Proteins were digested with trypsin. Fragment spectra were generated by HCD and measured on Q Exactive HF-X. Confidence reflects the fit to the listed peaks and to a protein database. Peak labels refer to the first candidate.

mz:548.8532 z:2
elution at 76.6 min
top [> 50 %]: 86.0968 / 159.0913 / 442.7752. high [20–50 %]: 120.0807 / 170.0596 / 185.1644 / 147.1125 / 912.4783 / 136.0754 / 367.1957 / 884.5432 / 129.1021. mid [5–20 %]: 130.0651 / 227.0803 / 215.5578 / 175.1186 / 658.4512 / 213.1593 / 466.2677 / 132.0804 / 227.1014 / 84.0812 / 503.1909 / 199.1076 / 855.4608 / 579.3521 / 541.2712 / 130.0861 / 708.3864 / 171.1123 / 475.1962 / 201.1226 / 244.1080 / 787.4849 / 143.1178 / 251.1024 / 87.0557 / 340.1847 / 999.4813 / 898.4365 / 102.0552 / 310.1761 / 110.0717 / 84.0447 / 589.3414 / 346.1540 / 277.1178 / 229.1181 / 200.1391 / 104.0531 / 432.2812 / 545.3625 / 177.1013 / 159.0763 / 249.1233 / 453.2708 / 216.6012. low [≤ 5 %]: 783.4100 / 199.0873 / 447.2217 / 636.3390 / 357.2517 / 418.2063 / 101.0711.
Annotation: 147.1125: y1 +K; 432.2812: y4 +LTA; 545.3625: y5 +L; 658.4512: y6 +L; 787.4849: y7 +E; 884.5432: y8 +P; 442.7752: y8^2; 213.1593: b2 +VL; 129.1021: y1-H2O; 130.0861: y1-NH3; 200.1391: y2-H2O; 201.1226: y2-NH3; 185.1644: a2; 340.1847: int(LPE); 453.2708: int(LPEL); 84.0447: immonium E-H2O; 84.0812: immonium K-NH3; 86.0968: immonium L/I; 102.0552: immonium E
Candidate peptides:
1. VLPELLLTAK (near certain)
Modifications: none; Formula: C52H93N11O14; Monoisotopic mass: 1095.6903 Da; Error: +1.4 ppm; Matched intensity: 40%; Bonds covered: 6 of 9; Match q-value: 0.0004; Precursor neutral mass: 1095.692 Da; Residues the ladder does not order: V1-L2, L7-A9